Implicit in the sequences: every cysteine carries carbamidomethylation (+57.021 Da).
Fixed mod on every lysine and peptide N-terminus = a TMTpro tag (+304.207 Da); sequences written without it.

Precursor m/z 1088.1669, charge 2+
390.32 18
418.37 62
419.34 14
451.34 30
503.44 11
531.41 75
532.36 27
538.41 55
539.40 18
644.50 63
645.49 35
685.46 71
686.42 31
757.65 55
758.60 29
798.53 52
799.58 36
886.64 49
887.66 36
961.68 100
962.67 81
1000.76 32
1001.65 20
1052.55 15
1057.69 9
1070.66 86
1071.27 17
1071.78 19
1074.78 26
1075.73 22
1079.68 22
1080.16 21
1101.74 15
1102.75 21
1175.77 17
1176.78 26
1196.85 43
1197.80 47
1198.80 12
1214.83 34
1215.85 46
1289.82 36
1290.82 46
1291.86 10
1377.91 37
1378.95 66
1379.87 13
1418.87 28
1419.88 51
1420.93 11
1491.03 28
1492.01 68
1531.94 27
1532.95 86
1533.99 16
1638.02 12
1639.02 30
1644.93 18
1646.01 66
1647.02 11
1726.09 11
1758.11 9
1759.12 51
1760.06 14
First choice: LIILENTIYLFSK (99%)
Formula: C92[13C]14H173N17[15N]4O26
Calculated monoisotopic mass: 2174.3212 Da
Precursor mass error: -0.9 ppm
Matched intensity: 57%
Bonds covered: 12 of 12
Taxon: Homo sapiens
Annotated peaks:
390.32 18 a1
418.37 62 b1
419.34 14 b1 13C
451.34 30 y1
503.44 11 a2
531.41 75 b2
532.36 27 b2 13C
538.41 55 y2
539.40 18 y2 13C
644.50 63 b3
645.49 35 b3 13C
685.46 71 y3
686.42 31 y3 13C
757.65 55 b4
758.60 29 b4 13C
798.53 52 y4
799.58 36 none
886.64 49 b5
887.66 36 none
961.68 100 y5
962.67 81 none
1000.76 32 b6
1001.65 20 b6 13C
1052.55 15 none
1057.69 9 y6-NH3
1070.66 86 none
1071.27 17 none
1071.78 19 none
1074.78 26 y6
1075.73 22 y6 13C
1079.68 22 none
1080.16 21 none
1101.74 15 b7
1102.75 21 none
1175.77 17 y7
1176.78 26 none
1196.85 43 b8-H2O
1197.80 47 b8-NH3
1198.80 12 b8-NH3 13C
1214.83 34 b8
1215.85 46 none
1289.82 36 y8
1290.82 46 none
1291.86 10 none
1377.91 37 b9
1378.95 66 none
1379.87 13 none
1418.87 28 y9
1419.88 51 none
1420.93 11 none
1491.03 28 b10
1492.01 68 none
1531.94 27 y10
1532.95 86 none
1533.99 16 none
1638.02 12 b11
1639.02 30 none
1644.93 18 y11
1646.01 66 none
1647.02 11 none
1726.09 11 none
1758.11 9 y12
1759.12 51 none
1760.06 14 none

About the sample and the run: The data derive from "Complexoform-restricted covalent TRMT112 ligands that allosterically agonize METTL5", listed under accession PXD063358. The sample is from Homo sapiens. Proteins were cut into peptides with trypsin. Fragmentation = CID. MS2 resolution: low (0.5 m/z tolerance).